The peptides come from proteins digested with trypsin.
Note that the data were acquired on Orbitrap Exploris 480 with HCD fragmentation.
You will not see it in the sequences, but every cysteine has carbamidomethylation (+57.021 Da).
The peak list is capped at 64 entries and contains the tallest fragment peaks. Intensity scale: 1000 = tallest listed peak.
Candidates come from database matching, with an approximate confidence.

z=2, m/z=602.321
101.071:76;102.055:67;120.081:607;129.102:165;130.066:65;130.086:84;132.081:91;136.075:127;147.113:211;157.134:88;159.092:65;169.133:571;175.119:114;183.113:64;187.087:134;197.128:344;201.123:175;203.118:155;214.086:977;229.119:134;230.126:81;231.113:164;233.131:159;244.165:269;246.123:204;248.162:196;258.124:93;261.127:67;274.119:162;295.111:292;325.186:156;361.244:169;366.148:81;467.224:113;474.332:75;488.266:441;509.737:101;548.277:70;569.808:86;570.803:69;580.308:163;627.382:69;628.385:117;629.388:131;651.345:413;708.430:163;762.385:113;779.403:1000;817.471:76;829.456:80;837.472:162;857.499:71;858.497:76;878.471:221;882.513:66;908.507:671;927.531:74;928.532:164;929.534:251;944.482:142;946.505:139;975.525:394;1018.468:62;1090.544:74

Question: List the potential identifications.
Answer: LDPVQALRYE, confident, 99%

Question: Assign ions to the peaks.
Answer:
467.224,y3
580.308,y4
651.345,y5
779.403,y6
878.471,y7
975.525,y8
488.266,y8^2
1090.544,y9
229.119,b2
201.123,a2
325.186,int. PVQ
101.071,Q immonium
102.055,E immonium
136.075,Y immonium

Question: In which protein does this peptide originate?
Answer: Transmembrane component of ABC transporter (RL1720, Q1MIJ5, Rhizobium johnstonii), residues 425 to 434 (other genes whose proteins hold it: 15).

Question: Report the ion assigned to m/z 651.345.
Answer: mz=651.345; ion=y5; description=the last 5 residues (ALRYE), charge 1+